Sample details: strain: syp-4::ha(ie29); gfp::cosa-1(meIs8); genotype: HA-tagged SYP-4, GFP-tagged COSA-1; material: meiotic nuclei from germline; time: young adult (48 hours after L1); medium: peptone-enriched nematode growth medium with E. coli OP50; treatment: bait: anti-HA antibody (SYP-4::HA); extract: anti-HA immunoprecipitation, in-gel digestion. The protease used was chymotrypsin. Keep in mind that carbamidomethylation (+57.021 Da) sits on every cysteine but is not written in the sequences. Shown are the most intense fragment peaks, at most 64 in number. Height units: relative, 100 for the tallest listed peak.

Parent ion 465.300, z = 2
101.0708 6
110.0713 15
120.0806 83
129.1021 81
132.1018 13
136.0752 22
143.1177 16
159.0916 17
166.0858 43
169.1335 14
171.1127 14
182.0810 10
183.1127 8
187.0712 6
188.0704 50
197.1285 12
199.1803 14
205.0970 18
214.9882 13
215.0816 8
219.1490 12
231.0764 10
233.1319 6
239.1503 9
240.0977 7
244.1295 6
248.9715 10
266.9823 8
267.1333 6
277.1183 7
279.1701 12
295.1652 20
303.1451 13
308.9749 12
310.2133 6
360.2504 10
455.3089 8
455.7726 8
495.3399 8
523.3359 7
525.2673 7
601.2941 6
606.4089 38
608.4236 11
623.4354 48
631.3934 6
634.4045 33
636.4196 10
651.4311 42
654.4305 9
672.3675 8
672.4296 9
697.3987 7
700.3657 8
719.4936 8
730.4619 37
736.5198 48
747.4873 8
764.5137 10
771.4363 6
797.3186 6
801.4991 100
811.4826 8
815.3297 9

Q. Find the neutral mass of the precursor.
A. (m/z − 1.00728) × 2 = 928.585 Da.

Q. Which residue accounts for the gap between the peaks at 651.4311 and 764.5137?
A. Spacing 113.0826 -> leucine or isoleucine (L/I), residue mass 113.0841.

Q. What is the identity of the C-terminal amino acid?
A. Phenylalanine (F).

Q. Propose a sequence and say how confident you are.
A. KAVRPVLF (firm, 99%)

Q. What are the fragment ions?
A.
801.4991 → y7
120.0806 → immonium F
623.4354 → a6
736.5198 → a7
166.0858 → y1
651.4311 → b6
730.4619 → y6
634.4045 → b6-NH3
279.1701 → y2
764.5137 → b7
455.3089 → b4
183.1127 → b2-NH3
747.4873 → b7-NH3
310.2133 → PVL internal
631.3934 → y5

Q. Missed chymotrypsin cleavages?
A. 1 found, after L7.

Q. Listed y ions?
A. y1, y2, y5, y6 and y7.